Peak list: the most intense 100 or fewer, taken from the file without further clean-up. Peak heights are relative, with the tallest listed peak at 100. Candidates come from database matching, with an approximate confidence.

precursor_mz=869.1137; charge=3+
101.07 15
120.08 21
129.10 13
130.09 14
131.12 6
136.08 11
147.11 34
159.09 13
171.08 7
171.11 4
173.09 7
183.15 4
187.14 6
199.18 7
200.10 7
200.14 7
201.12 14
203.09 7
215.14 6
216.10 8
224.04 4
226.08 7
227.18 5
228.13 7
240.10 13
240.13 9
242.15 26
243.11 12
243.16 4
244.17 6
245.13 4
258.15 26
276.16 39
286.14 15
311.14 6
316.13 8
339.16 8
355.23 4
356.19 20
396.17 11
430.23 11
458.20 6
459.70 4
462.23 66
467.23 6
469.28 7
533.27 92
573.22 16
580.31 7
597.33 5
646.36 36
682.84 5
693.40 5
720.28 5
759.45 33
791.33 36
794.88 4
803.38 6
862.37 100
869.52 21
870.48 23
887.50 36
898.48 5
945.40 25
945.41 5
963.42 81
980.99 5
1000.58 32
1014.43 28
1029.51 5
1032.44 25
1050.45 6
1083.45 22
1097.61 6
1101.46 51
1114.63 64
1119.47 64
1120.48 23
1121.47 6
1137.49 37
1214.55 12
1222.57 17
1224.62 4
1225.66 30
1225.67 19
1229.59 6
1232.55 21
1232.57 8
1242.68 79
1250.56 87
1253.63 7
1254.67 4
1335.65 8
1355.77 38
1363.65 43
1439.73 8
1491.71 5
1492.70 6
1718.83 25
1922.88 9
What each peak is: [(101.07, "imm. Q"), (120.08, "imm. F"), (129.10, "y1-H2O"), (130.09, "y1-NH3"), (147.11, "y1"), (159.09, "imm. W"), (173.09, "int. AT"), (199.18, "int. LI-CO"), (200.14, "int. NL-CO"), (201.12, "int. SL"), (227.18, "int. LI"), (228.13, "int. NL"), (242.15, "int. IQ"), (243.11, "int. QN"), (243.16, "int. IQ iso1"), (258.15, "y2-H2O"), (276.16, "y2"), (316.13, "int. WE"), (355.23, "int. LIQ"), (356.19, "int. IQN"), (396.17, "b7++"), (458.20, "b4"), (462.23, "y3"), (469.28, "int. LIQN"), (533.27, "y4"), (573.22, "b5"), (646.36, "y5"), (759.45, "y6"), (791.33, "b7"), (794.88, "b15-NH3++"), (803.38, "b15++"), (862.37, "b8"), (887.50, "y7"), (945.40, "b9-H2O"), (963.42, "b9"), (1000.58, "y8"), (1032.44, "b10-H2O"), (1050.45, "b10"), (1097.61, "y9-NH3"), (1114.63, "y9"), (1119.47, "b11-H2O"), (1120.48, "b11-H2O iso1"), (1137.49, "b11"), (1222.57, "a12"), (1225.66, "y10-NH3"), (1232.55, "b12-H2O"), (1242.68, "y10"), (1250.56, "b12"), (1335.65, "a13"), (1355.77, "y11"), (1363.65, "b13"), (1491.71, "b14"), (1718.83, "b16")]
Peptide matches:
  ARDDDFAATSSLIQNLQLLAWEK: 99%
Mods: none | Formula: C115H181N31O38 | Theoretical neutral mass: 2604.3184 Da | Bond coverage: 18 of 22 | Organism: Bacillus subtilis | Observed mass: 2604.319 Da

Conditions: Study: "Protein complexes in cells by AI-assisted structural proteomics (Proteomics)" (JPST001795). The analysed material came from Bacillus subtilis subsp. subtilis str. 168. Conditions of this sample: strain: 168. Digested with trypsin. The data come from Q Exactive.